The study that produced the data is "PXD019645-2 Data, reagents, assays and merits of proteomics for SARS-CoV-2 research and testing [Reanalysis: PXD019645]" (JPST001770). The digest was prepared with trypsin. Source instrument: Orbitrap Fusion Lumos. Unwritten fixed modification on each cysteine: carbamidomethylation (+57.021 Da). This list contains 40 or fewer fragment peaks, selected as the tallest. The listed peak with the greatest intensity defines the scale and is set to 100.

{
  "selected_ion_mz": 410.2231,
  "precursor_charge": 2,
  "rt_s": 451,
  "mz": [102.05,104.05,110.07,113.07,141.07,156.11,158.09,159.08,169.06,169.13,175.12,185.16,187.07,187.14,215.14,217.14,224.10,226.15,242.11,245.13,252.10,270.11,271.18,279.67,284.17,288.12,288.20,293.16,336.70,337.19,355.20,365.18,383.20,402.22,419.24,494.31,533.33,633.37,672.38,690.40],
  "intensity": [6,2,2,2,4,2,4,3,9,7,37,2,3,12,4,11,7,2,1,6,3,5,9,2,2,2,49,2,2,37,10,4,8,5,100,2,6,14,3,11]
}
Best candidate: EGTLMIR (99%)
PTMs: none | Calculated monoisotopic mass: 818.4320 Da | Mass error: -0.5 ppm
Matched peaks:
102.05,a1
104.05,M immonium
158.09,y1-NH3
159.08,a2
169.06,b2-H2O
175.12,y1
187.07,b2
187.14,int TL-CO
215.14,int TL
217.14,int LM-CO
245.13,int LM
270.11,b3-H2O
271.18,y2-NH3
288.12,b3
288.20,y2
336.70,y6-H2O 2+
337.19,y6-NH3 2+
383.20,b4-H2O
402.22,y3-NH3
419.24,y3
633.37,y5
672.38,y6-H2O
690.40,y6